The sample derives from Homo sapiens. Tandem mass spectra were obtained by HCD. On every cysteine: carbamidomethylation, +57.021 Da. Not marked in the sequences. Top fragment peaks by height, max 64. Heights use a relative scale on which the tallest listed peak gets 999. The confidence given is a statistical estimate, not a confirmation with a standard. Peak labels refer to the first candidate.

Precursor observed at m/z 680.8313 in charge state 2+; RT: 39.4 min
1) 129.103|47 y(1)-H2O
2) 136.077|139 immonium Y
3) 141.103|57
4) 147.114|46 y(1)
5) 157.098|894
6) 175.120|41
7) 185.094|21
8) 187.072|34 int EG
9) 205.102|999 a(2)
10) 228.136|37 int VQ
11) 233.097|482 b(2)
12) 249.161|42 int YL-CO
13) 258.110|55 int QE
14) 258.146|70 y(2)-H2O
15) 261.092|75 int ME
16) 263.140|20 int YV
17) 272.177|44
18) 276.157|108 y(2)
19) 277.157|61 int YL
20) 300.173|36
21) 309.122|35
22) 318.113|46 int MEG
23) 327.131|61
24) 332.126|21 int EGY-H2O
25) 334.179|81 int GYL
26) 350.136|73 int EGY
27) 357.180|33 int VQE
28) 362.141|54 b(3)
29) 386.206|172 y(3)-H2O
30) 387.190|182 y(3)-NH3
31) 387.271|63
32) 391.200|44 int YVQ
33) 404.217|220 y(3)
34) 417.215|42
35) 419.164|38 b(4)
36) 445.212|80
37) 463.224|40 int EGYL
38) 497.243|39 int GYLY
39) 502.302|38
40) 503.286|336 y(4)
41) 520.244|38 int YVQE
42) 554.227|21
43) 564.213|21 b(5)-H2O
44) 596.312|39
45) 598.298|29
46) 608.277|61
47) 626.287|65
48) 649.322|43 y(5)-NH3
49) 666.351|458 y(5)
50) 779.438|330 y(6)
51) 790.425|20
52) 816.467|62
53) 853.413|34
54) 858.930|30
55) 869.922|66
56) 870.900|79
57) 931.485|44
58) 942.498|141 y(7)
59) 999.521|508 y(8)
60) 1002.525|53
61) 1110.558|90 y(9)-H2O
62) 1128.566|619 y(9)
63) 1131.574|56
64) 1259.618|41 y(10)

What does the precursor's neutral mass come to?
Neutral mass = 2 × (m/z − 1.00728) = 1359.648 Da.

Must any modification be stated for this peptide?
None.

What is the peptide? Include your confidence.
TMEGYLYVQEK
Est. probability: 99%

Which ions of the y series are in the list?
y1, y2, y3, y4, y5, y6, y7, y8, y9 and y10.

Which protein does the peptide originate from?
Rho GTPase-activating protein 42 (ARHGAP42, A6NI28), residues 267 to 277 (shared; other genes: 1).